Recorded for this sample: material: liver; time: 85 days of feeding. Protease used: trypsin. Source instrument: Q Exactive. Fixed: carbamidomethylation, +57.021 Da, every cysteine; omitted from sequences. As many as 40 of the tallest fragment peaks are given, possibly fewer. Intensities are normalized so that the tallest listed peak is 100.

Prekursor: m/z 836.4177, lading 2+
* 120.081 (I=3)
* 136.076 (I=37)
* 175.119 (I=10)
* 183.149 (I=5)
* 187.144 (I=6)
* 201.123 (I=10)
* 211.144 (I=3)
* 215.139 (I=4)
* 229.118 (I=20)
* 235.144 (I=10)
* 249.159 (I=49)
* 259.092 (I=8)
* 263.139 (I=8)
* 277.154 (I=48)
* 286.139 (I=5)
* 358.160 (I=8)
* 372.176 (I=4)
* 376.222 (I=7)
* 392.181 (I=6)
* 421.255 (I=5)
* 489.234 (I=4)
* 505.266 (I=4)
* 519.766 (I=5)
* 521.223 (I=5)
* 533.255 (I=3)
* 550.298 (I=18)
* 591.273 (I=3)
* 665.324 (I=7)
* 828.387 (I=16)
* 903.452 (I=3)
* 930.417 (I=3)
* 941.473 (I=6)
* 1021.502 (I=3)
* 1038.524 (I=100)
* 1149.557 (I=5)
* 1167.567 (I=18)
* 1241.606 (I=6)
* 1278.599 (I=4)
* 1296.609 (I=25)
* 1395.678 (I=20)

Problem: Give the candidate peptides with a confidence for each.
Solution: IYVEEPIYDEFVR
Probability: 99%

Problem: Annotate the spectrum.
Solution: 175.119 = y1, 421.255 = y3, 550.298 = y4, 665.324 = y5, 828.387 = y6, 941.473 = y7, 1038.524 = y8, 519.766 = y8^2, 1167.567 = y9, 1296.609 = y10, 1395.678 = y11, 277.154 = b2, 376.222 = b3, 505.266 = b4, 1021.502 = y8-NH3, 1149.557 = y9-H2O, 1278.599 = y10-H2O, 249.159 = a2, 183.149 = int. PI-CO, 201.123 = int. VE-CO, 211.144 = int. PI, 229.118 = int. VE, 235.144 = int. YV-CO, 259.092 = int. EE, 263.139 = int. YV, 358.160 = int. VEE, 392.181 = int. YVE, 489.234 = int. PIYD, 521.223 = int. YVEE, 120.081 = imm. F, 136.076 = imm. Y

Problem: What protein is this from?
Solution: Aldehyde dehydrogenase 1 family, member A2 (A0A8C4FAC6), residues 357 to 369; number of other genes with the same peptide: 10.

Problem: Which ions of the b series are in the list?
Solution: b2, b3 and b4.

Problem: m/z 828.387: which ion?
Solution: That's y6 at m/z 828.387, in other words the last 6 residues (YDEFVR), charge 1+.